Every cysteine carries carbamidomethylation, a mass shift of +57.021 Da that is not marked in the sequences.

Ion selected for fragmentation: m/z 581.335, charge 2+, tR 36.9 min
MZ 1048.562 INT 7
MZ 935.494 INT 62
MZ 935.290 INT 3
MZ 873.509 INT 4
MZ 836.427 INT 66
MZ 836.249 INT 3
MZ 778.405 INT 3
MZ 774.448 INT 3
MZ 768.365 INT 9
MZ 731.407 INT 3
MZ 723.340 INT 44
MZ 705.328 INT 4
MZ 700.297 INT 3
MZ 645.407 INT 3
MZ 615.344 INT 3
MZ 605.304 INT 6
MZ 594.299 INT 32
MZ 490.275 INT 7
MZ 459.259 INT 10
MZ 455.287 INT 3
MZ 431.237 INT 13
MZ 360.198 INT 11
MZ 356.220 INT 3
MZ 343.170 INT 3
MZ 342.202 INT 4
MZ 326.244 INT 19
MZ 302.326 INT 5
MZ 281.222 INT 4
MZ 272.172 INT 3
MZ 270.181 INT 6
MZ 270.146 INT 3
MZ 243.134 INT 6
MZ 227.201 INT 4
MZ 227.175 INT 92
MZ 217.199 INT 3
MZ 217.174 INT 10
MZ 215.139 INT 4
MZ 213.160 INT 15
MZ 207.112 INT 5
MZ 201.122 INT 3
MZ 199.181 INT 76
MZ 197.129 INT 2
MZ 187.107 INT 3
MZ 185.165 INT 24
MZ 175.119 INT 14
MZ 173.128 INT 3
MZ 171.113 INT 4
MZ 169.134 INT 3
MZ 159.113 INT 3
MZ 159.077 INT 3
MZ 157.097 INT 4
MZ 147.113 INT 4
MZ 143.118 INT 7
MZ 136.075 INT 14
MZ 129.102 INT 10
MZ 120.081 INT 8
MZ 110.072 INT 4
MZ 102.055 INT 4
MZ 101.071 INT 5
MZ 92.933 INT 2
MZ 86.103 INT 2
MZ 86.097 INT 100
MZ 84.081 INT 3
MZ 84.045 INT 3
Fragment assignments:
Imm-L/I	86.10
b2	227.18
a2	199.18
y7	836.43
y8	935.49
y6	723.34
y5	594.30
internal-LV-CO	185.17
b3	326.24
internal-LV	213.16
Imm-Y	136.08
y1	175.12
y4	431.24
y3	360.20
internal-LE	243.13
Imm-Q	101.07
internal-VLE	342.20
internal-LE-CO	215.14
Imm-E	102.06
y6-H2O	705.33
Imm-E-H2O	84.05
y3-NH3	343.17
internal-LVLE	455.29
Suggested sequence: ILVLEYAGQR 0.99
Modified residues: none
Formula: C53H88N14O15
Theoretical neutral mass: 1160.6554 Da
Intensity explained: 77%
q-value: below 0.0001
Measured neutral mass: 1160.655 Da
Order not fixed by the main ion series: G8-Q9

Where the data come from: Derived from Giardia duodenalis assemblage B. Experimental condition: strain: WBC6; material: trophozoites; genotype: wild type (untransfected); medium: modified TYI-S-33. Digestion protease: trypsin. The mass spectrometer used was Q Exactive HF, with HCD as the fragmentation method.